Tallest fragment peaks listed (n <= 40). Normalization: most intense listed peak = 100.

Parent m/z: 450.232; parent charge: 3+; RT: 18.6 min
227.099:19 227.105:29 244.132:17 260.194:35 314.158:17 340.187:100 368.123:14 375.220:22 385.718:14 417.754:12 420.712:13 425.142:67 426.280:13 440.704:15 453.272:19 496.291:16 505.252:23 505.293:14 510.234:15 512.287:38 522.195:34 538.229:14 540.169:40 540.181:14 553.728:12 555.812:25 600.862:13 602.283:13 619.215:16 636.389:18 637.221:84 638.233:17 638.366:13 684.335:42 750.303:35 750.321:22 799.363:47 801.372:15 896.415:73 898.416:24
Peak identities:
260.194	y2 +LK
375.220	y3 +D
512.287	y4 +H
314.158	y5^2 +D
684.335	y6 +G
799.363	y7 +D
896.415	y8 +P
505.252	y9^2 +L
227.105	b2 +PE
340.187	b3 +I
453.272	b4 +L
368.123	DHD internal
425.142	DGDH internal
522.195	PDGDH internal
637.221	PDGDHD internal
Best hit: PEILPDGDHDLK, probability 0.99
Calculated monoisotopic mass: 1347.6670 Da
Share of listed intensity explained: 59%
Backbone bonds with an ion: 9 of 11
Neutral mass: 1347.674 Da

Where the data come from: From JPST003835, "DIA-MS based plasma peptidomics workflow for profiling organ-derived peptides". The sample material stems from Mus musculus. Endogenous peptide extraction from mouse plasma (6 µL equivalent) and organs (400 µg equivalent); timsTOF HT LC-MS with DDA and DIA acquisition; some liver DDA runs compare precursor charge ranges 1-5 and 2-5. Recorded for this sample: material: cerebellum; extract: endogenous peptide extract. These peptides were analyzed without prior protease digestion. Instrument | timsTOF HT.